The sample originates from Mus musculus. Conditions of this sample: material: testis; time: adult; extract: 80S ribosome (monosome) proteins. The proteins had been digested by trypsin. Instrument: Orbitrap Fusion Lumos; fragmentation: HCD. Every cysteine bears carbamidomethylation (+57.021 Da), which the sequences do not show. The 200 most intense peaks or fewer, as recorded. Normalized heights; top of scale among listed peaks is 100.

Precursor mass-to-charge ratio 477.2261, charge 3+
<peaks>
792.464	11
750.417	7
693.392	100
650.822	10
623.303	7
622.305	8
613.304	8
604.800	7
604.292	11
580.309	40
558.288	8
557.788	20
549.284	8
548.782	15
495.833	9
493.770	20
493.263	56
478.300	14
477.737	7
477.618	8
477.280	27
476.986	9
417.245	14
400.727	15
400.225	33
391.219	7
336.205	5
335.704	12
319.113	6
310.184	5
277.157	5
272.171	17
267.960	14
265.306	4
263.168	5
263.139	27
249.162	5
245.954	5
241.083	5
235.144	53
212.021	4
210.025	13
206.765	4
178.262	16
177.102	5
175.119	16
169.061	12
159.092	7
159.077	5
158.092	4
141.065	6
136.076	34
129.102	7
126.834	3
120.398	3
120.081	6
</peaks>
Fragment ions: y1+ at 175.12; y2+ at 272.17; y5++ at 335.70; y6++ at 400.23; y7++ at 493.26; y8++ at 557.79; y9++ at 622.31; y10++ at 650.82; y1-NH3+ at 158.09; y6-H2O++ at 391.22; y8-H2O++ at 548.78; y9-H2O++ at 613.30; b2-H2O+ at 169.06; a2+ at 159.08; immonium W at 159.09; y5++ M+1 at 336.21; y6++ M+1 at 400.73; y7++ M+1 at 493.77; y8-H2O++ M+1 at 549.28; y8++ M+1 at 558.29
Best hit: EGEEWERELPR
Conf.: 99%
Chemical formula: C61H92N18O22
Monoisotopic mass: 1428.6634 Da
Precursor error: -4.8 ppm
Matched intensity: 36%
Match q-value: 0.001
From protein: thioredoxin-dependent peroxiredoxin (Prdx4, B1AZS9)